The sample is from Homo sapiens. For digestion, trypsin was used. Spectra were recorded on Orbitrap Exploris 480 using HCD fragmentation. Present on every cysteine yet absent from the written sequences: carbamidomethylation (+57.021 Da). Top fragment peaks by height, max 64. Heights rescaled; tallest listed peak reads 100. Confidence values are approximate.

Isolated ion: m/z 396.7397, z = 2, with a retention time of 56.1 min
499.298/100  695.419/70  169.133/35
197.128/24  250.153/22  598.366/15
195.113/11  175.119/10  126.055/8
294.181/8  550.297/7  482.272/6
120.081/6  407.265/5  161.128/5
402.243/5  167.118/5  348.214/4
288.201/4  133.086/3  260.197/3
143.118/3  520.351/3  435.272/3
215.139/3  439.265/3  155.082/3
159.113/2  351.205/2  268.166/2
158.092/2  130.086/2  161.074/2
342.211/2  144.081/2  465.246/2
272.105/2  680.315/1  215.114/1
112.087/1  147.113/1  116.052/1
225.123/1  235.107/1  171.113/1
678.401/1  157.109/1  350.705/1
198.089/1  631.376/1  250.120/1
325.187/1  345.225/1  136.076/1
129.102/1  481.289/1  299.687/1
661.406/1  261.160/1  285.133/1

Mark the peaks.
175.119 [y1 +R] | 345.225 [y3 +IG] | 402.243 [y4 +G] | 499.298 [y5 +P] | 250.153 [y5(2+)] | 598.366 [y6 +V] | 299.687 [y6(2+)] | 695.419 [y7 +P] | 348.214 [y7(2+)] | 195.113 [b2 +PP] | 294.181 [b3 +V] | 157.109 [y1-18] | 158.092 [y1-17] | 215.114 [y2-17] | 482.272 [y5-17] | 167.118 [a2] | 143.118 [int(GI-28)] | 155.082 [int(PG)] | 169.133 [int(PV-28)] | 171.113 [int(GI)] | 197.128 [int(PV)] | 268.166 [int(PGI)] | 325.187 [int(PGIG)] | 351.205 [int(PVPG)] | 112.087 [R-17 immonium]

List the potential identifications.
PPVPGIGR
Confidence in the match: firm